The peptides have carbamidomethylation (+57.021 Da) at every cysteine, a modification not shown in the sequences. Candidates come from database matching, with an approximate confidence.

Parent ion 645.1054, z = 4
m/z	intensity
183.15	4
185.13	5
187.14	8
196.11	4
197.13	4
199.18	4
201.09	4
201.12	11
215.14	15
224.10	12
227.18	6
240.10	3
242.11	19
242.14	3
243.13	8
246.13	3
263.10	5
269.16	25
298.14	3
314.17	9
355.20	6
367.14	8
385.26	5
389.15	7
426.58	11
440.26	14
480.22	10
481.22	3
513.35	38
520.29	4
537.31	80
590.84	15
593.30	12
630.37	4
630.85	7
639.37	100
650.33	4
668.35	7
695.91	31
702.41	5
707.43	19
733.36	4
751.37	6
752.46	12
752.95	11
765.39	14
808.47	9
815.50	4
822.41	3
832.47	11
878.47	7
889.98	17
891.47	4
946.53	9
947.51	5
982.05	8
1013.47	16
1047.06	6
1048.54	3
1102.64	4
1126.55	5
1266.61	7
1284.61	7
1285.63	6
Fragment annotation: 385.26 is y_3, 513.35 is y_4, 590.84 is y_10++, 639.37 is y_11++, 426.58 is y_11+++, 695.91 is y_12++, 832.47 is y_14++, 889.98 is y_15++, 946.53 is y_16++, 982.05 is y_17++, 808.47 is y_7-H2O, 630.85 is y_11-NH3++, 242.11 is b_3-H2O, 355.20 is b_4-H2O, 185.13 is internal AL, 187.14 is internal TL-CO, 197.13 is internal TL-H2O, 199.18 is internal LL-CO, 201.09 is internal EA, 215.14 is internal TL, 227.18 is internal LL, 243.13 is internal LE, 314.17 is internal LEA, 389.15 is internal LDC
Call: GTTLLEALDCILPPTRPTDKPLR [90%]
PTMs: only the fixed ones
Monoisotopic mass: 2576.3996 Da
Share of listed intensity explained: 49%
Measured neutral mass: 2576.392 Da
Stretches of unproven order: G1-E6, C10-I11, P14-D19, P21-R23

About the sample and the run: Species of origin: Homo sapiens. Protease: trypsin. MS instrument: Orbitrap Exploris 240 | fragmentation: HCD.